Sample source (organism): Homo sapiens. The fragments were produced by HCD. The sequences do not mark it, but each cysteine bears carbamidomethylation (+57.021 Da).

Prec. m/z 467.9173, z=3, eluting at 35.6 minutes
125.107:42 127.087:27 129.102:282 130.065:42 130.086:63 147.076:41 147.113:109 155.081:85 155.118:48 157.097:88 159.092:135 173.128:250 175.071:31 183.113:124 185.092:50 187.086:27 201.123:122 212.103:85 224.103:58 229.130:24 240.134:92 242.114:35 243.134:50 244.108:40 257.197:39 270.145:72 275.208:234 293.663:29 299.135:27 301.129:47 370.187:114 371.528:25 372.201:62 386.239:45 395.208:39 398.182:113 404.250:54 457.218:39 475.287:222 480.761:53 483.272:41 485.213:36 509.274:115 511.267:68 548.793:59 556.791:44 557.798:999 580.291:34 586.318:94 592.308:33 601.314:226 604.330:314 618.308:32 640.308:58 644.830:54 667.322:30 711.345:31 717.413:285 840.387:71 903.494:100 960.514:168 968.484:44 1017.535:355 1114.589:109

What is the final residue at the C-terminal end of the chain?
Lysine, written K.

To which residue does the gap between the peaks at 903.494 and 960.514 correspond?
The distance between the peaks is 57.020, which fits the residue mass of glycine (G), 57.021.

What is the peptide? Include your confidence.
LSSPGGWLEAEKK, 0.99

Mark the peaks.
127.087 -> internal PG-CO; 129.102 -> y1-H2O; 130.086 -> y1-NH3; 147.076 -> internal SS-CO; 147.113 -> y1; 155.081 -> internal PG; 157.097 -> internal SP-CO; 159.092 -> Imm-W; 173.128 -> a2; 175.071 -> internal SS; 183.113 -> b2-H2O; 185.092 -> internal SP; 201.123 -> b2; 212.103 -> internal PGG; 224.103 -> internal SPG-H2O; 242.114 -> internal SPG; 243.134 -> internal LE; 244.108 -> internal GW; 257.197 -> y2-H2O; 270.145 -> b3-H2O; 275.208 -> y2; 293.663 -> y5-H2O++; 299.135 -> internal SPGG; 301.129 -> internal GGW; 372.201 -> y10+++; 386.239 -> y3-H2O; 398.182 -> internal PGGW; 404.250 -> y3; 475.287 -> y4; 480.761 -> y8++; 509.274 -> y9++; 511.267 -> internal PGGWL; 548.793 -> y10-H2O++; 557.798 -> y10++; 586.318 -> y5-H2O; 592.308 -> y11-H2O++; 601.314 -> y11++; 604.330 -> y5; 640.308 -> internal PGGWLE; 644.830 -> y12++; 667.322 -> b7-H2O; 717.413 -> y6; 903.494 -> y7; 960.514 -> y8; 1017.535 -> y9; 1114.589 -> y10